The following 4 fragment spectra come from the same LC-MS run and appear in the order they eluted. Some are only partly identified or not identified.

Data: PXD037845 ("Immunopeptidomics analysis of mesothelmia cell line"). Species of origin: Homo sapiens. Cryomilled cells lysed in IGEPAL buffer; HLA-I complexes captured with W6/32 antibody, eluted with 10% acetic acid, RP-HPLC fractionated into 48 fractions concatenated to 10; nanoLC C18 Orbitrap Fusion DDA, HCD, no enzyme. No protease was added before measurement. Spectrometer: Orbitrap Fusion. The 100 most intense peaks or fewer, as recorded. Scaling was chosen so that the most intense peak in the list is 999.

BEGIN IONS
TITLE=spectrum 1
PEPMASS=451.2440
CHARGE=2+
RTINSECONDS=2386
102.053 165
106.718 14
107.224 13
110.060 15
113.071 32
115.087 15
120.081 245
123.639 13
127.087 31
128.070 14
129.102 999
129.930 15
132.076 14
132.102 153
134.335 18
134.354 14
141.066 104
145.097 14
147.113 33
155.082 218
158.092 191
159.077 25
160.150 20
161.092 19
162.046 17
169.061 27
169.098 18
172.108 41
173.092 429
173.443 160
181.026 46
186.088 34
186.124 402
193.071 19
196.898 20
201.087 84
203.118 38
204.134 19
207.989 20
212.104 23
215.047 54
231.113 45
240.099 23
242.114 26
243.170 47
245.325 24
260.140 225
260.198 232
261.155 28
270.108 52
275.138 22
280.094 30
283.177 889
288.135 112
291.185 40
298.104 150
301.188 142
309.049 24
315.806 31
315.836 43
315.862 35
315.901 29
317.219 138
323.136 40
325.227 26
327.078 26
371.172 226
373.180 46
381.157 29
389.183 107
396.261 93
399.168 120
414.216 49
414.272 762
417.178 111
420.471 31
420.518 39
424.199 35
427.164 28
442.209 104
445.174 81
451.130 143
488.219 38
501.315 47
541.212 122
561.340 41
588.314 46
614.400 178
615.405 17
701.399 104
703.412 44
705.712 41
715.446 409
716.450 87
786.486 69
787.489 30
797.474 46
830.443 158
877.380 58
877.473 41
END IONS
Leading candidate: no confident match

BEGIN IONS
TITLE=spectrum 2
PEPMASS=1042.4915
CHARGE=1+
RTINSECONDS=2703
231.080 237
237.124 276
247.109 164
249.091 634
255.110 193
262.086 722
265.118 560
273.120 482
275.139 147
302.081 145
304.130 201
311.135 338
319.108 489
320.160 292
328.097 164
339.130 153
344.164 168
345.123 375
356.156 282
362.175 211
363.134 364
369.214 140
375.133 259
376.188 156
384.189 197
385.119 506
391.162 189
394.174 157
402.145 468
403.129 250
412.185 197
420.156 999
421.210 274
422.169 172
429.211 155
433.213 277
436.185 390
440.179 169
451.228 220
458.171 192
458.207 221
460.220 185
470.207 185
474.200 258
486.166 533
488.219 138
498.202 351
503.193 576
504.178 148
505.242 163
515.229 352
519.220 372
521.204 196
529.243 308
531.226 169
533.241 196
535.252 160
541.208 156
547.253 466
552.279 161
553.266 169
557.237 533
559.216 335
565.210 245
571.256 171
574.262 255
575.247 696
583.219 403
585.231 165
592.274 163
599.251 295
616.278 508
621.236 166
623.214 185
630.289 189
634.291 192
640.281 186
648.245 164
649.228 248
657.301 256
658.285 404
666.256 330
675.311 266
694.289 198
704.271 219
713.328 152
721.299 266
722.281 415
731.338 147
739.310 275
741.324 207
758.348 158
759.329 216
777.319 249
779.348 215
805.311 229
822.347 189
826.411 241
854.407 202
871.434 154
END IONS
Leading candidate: GVYTGNM[+15.9949]TLA
Match confidence: fairly confident, 90%
Annotation: {"451.228": "y4", "320.160": "b3", "421.210": "b4", "592.274": "b6", "739.310": "b7", "433.213": "y4-H2O", "547.253": "y5-H2O", "460.220": "b5-H2O", "574.262": "b6-H2O", "575.247": "b6-NH3", "675.311": "b7-CH4SO", "721.299": "b7-H2O", "722.281": "b7-NH3", "822.347": "b8-H2O"}

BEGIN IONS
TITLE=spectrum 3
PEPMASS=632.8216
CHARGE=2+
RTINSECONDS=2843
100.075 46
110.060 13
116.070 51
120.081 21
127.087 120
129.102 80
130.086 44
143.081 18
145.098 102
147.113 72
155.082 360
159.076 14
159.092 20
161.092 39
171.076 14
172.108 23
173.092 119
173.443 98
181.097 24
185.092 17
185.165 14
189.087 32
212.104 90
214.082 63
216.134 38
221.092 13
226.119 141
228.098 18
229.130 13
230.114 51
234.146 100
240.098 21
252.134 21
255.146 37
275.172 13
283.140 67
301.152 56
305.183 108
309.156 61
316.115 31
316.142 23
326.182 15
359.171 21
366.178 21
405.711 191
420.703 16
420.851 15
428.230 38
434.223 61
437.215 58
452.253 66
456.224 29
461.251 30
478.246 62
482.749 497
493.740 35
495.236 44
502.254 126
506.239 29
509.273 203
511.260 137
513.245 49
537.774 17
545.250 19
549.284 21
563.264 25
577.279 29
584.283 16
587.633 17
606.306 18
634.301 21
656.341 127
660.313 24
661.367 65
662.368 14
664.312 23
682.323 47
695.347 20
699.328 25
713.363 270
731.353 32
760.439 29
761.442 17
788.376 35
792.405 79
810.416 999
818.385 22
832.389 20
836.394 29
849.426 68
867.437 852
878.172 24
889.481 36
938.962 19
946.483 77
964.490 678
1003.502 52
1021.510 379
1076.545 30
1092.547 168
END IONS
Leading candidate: ATAGPGPGFGFASK
Match confidence: confident, 99%
Annotation: {"147.113": "y1", "234.146": "y2", "305.183": "y3", "452.253": "y4", "509.273": "y5", "656.341": "y6", "713.363": "y7", "810.416": "y8", "405.711": "y8(2+)", "867.437": "y9", "434.223": "y9(2+)", "964.490": "y10", "482.749": "y10(2+)", "1021.510": "y11", "511.260": "y11(2+)", "1092.547": "y12", "173.092": "b2", "301.152": "b4", "129.102": "y1-H2O", "130.086": "y1-NH3", "695.347": "y7-H2O", "792.405": "y8-H2O", "849.426": "y9-H2O", "946.483": "y10-H2O", "1003.502": "y11-H2O", "502.254": "y11-H2O(2+)", "537.774": "y12-H2O(2+)", "155.082": "b2-H2O", "226.119": "b3-H2O", "283.140": "b4-H2O", "437.215": "b6-H2O", "145.098": "a2", "216.134": "a3", "159.076": "internal AS", "212.104": "internal GPG", "230.114": "internal TAG", "252.134": "internal PGP", "309.156": "internal GPGP", "359.171": "internal GPGF", "456.224": "internal PGPGF", "506.239": "internal PGFGF", "513.245": "internal PGPGFG", "577.279": "internal PGFGFA", "120.081": "imm(F)"}
Looks chimeric with: STGEEVSLWQK, 2+, precursor 632.32. Ions: b2 189.087, y2 275.172, y3 461.251, y5 661.367, y6 760.439, y7 889.481

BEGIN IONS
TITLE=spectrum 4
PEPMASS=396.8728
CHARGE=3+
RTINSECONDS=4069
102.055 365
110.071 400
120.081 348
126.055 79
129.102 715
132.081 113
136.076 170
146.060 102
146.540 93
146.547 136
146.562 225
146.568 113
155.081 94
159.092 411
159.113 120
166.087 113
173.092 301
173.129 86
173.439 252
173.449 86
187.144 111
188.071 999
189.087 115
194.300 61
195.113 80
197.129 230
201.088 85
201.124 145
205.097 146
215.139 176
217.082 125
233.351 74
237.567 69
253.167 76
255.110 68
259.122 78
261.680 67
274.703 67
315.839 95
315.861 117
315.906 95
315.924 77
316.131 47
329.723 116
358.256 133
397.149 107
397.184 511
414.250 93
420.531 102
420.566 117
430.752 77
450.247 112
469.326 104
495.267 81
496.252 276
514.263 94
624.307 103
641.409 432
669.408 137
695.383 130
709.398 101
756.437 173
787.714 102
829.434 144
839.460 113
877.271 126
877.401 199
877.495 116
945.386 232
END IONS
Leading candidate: unassigned